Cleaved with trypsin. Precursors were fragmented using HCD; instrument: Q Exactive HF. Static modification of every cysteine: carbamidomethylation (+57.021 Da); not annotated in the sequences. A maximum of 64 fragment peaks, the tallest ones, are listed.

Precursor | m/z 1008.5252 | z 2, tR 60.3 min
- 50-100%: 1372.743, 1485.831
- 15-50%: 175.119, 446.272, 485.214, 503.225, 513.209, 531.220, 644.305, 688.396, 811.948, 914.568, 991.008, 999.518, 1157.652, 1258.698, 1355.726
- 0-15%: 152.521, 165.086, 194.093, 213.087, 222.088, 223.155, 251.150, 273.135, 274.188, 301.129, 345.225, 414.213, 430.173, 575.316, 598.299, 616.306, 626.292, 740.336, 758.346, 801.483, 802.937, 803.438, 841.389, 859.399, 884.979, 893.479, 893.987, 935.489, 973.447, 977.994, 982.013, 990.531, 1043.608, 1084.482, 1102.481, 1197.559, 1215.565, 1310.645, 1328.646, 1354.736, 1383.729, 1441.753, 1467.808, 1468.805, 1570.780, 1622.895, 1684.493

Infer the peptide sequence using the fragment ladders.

The precursor has m/z 1008.5252 and charge 2+, which gives a neutral mass of 2015.036 Da.

In the y series, reading runs from the C-terminus and begins at water plus a proton (19.018):
y1 175.119: +156.101 = R
y2 274.188: +99.069 = V
y3 345.225: +71.037 = A
y4 446.272: +101.047 = T
y5 575.316: +129.044 = E
y6 688.396: +113.080 = L/I
y7 801.483: +113.087 = L/I
y8 914.568: +113.085 = L/I
y9 1043.608: +129.040 = E
y10 1157.652: +114.044 = N
y11 1258.698: +101.046 = T
y12 1372.743: +114.045 = N
y13 1485.831: +113.088 = L/I
y14 1622.895: +137.064 = H
From the last y ion to the whole peptide (MH+): 393.15 = a gap of unknown composition

b series read N-terminus first; origin at a proton (1.007):
b 531.220: +530.213 = a gap of unknown composition
b 644.305: +113.085 = L/I
b 758.346: +114.041 = N
b 859.399: +101.053 = T
b 973.447: +114.048 = N
b 1102.481: +129.034 = E
b 1215.565: +113.084 = L/I
b 1328.646: +113.081 = L/I
b 1570.780: +242.134 = a gap, perhaps E + L/I, or K + N

These steps get as far as [393.15 Da]HLNTNELLLETAVR, leaving the gaps open. L is written for L/I.

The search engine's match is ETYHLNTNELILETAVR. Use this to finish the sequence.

ETY weighs 393.154, for the gap of 393.15.
Its calculated mass is 2015.032 Da, and the precursor gives 2015.036.

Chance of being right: 99%
Peak identities: 175.119 is y1, 274.188 is y2, 345.225 is y3, 446.272 is y4, 575.316 is y5, 688.396 is y6, 801.483 is y7, 914.568 is y8, 1043.608 is y9, 1157.652 is y10, 1258.698 is y11, 1372.743 is y12, 1485.831 is y13, 1622.895 is y14, 811.948 is y14²⁺, 893.479 is y15²⁺, 531.220 is b4, 644.305 is b5, 758.346 is b6, 859.399 is b7, 973.447 is b8, 1102.481 is b9, 1215.565 is b10, 1328.646 is b11, 1570.780 is b13, 1354.736 is y12-H2O, 1355.726 is y12-NH3, 1467.808 is y13-H2O, 1468.805 is y13-NH3, 802.937 is y14-H2O²⁺, 803.438 is y14-NH3²⁺, 935.489 is y16-NH3²⁺, 213.087 is b2-H2O, 513.209 is b4-H2O, 626.292 is b5-H2O, 740.336 is b6-H2O, 841.389 is b7-H2O, 1197.559 is b10-H2O, 1310.645 is b11-H2O, 503.225 is a4, 616.306 is a5, 999.518 is parent-H2O²⁺, 223.155 is int HL-CO, 251.150 is int HL, 273.135 is int YH-CO, 301.129 is int YH, 414.213 is int YHL, 893.987 is y15²⁺ M+1